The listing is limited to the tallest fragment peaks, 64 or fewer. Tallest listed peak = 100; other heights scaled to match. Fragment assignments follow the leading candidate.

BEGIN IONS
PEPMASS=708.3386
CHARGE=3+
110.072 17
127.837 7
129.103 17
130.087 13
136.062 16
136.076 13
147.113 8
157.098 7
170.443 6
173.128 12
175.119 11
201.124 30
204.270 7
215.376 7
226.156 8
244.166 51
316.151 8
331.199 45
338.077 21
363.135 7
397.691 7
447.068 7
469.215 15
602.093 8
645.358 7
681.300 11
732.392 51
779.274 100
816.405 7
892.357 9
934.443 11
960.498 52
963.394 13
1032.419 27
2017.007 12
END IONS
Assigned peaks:
y1-H2O: 129.10
y1-NH3: 130.09
y1: 147.11
y3-H2O(2+): 157.10
int SL-CO: 173.13
int SL: 201.12
y2-H2O: 226.16
y2: 244.17
int SLD: 316.15
y3: 331.20
b7-H3PO4(2+): 397.69
b4-H3PO4: 469.22
y6: 645.36
b6-H3PO4: 681.30
y7: 732.39
b6: 779.27
b7: 892.36
y9: 960.50
b8: 963.39
b9-H2O: 1032.42
Interpretation: NRS(+79.97)EPDIASLDLSNSLSPK (confidence 0.99)
Mods: phosphorylation on S3
Calculated mass: 2121.9943 Da
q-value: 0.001
Protein match: Ral guanine nucleotide dissociation stimulator-like 1 (A0A913XMK7)
Protein positions: 516-534
Organism: Exaiptasia diaphana
Observed mass: 2121.994 Da

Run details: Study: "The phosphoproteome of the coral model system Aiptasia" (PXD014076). Species: Exaiptasia diaphana. Conditions of this sample: material: whole anemones; extract: TiO2 phosphopeptide enrichment after high pH fractionation. Proteins were proteolysed with trypsin. Note that fragments of known charge are reported as if singly charged.